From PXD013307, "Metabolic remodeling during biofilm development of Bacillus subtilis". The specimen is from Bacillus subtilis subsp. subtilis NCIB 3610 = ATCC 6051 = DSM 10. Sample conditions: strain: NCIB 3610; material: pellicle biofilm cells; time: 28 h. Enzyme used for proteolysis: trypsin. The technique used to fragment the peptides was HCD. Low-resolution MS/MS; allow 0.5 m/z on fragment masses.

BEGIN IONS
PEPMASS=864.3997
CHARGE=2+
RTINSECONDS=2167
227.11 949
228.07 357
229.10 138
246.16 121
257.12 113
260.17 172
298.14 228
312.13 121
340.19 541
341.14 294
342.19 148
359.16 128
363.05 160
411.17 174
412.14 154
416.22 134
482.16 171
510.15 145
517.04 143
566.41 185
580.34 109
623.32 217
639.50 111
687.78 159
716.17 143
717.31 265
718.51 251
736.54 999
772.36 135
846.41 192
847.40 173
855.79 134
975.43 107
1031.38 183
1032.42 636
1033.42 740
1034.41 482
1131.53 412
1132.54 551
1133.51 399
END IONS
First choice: QNHFEYEEYEVLK, 0.60
Peak assignments: 260.17 -> y2 | 359.16 -> y3 | 363.05 -> b3-NH3 | 510.15 -> b4-NH3